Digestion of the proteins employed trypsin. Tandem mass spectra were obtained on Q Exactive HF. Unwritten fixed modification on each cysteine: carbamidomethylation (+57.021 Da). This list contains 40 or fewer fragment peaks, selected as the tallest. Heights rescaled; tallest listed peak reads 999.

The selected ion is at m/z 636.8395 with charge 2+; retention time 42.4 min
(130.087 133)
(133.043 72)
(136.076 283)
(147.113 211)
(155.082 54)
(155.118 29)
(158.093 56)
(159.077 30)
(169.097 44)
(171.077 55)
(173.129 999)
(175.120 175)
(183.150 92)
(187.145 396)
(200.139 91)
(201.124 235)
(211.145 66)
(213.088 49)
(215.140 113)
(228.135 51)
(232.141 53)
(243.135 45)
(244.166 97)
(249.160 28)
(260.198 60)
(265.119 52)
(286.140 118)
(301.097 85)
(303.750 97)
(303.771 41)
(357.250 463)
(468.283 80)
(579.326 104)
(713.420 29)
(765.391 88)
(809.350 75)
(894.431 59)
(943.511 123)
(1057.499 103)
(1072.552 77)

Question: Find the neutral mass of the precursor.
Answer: 1271.664 Da, from (m/z − 1.00728) × 2.

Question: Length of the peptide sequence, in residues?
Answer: It contains 11 residues.

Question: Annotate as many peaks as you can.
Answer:
147.11: y1 +K
260.20: y2 +L
357.25: y3 +P
713.42: y6 +NLE
943.51: y8 +TE
1072.55: y9 +E
201.12: b2 +SL
130.09: y1-NH3
468.28: y4-H2O
173.13: a2
183.15: int PL-CO
200.14: int NL-CO
211.15: int PL
215.14: int LE-CO
228.14: int NL
243.14: int LE

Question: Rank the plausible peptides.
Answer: SLETENLEPLK (99%)

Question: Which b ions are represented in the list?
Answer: b2.

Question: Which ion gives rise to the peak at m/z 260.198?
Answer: The signal at m/z 260.198 corresponds to y2, namely the last 2 residues (LK), charge 1+.

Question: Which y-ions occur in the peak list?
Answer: y1, y2, y3, y6, y8 and y9.